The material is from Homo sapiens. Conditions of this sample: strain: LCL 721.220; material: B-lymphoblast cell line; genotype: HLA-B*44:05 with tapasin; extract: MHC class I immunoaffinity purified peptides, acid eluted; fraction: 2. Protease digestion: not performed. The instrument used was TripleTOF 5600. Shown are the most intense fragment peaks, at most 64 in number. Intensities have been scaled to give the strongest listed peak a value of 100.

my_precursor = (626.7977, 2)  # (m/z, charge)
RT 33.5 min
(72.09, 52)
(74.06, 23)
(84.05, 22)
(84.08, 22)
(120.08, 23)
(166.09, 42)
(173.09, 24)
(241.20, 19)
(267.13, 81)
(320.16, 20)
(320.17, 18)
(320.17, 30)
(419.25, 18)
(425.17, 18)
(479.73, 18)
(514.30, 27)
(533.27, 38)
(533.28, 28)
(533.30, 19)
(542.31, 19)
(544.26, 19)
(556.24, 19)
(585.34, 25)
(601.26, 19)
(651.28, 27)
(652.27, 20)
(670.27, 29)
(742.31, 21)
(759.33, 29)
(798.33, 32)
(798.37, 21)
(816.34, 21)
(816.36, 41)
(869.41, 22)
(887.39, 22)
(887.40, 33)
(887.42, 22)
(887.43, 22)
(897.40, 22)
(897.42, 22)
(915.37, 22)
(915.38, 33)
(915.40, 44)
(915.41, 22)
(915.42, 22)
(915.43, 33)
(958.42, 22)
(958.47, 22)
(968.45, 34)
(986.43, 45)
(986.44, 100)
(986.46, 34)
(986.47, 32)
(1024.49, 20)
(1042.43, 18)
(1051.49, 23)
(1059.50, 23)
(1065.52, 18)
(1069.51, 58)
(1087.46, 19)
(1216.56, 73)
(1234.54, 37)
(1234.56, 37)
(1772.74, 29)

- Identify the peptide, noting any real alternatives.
  EEDARSAGVATF
Reliability: 0.98
Could also be: none in contention

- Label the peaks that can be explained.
  y2 (267.13), b11-H2O (1069.51), y1 (166.09), b8 (816.36), b10 (986.46), b10-H2O (968.45), b8-H2O (798.33), b7 (759.33), b6-H2O (670.27), b9 (915.41), b9-H2O (897.40), a9 (887.43), b7-NH3 (742.31), y3-H2O (320.16), b5 (601.26), b11²⁺ (544.26)

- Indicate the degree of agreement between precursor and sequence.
  The m/z calculates to 626.7938, so the error is +6.1 ppm.

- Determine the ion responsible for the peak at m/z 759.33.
  m/z 759.33 represents b7, namely the first 7 residues (EEDARSA), charge 1+.

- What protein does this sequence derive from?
  Dipeptidyl peptidase 8 (DPP8, Q6V1X1), residues 260 to 271.

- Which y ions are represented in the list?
  y1 and y2.